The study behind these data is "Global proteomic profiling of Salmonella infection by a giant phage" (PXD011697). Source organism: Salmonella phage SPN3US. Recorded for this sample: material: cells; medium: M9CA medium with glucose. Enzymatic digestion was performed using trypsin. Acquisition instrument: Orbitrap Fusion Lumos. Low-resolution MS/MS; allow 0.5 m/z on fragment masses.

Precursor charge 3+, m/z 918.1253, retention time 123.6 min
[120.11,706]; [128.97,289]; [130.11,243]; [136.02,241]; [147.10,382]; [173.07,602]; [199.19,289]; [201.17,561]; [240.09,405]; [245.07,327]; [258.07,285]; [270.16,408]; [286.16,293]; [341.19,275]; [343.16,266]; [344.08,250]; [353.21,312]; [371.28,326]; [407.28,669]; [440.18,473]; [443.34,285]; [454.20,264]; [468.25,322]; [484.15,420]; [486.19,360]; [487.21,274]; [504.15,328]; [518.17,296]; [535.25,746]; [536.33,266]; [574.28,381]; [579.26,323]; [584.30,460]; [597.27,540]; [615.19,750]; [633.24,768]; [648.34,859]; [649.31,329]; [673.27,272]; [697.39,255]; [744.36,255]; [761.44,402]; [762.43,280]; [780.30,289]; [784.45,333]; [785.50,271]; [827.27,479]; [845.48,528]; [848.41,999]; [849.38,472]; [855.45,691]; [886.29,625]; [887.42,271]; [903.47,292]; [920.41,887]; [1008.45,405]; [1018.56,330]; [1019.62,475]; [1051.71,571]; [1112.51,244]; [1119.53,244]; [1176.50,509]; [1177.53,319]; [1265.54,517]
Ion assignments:
848.41 → y_7
648.34 → y_5
633.24 → b_6
535.25 → y_4
120.11 → imm F
407.28 → y_3
886.29 → b_9
173.07 → a_2
201.17 → b_2
1176.50 → y_11
849.38 → y_7 isotope
761.44 → y_6
147.10 → y_1
1018.56 → y_9
649.31 → y_5 isotope
504.15 → b_5
1177.53 → y_11 isotope
518.17 → y_4-NH3
780.30 → b_15-H2O 2+ or b_15-NH3 2+
128.97 → y_1-H2O
887.42 → b_9 isotope
536.33 → y_4 isotope
744.36 → y_6-NH3
1119.53 → y_10
Sequences that fit:
1) EASTDEPGVN[Deamidated]DLFTVGTVASILQM[Oxidation]LK (45%)
2) EASTDEPGVNDLFTVGTVASILQ[Deamidated]M[Oxidation]LK (35%)
3) something unlisted (20%)
Observed mass: 2751.354 Da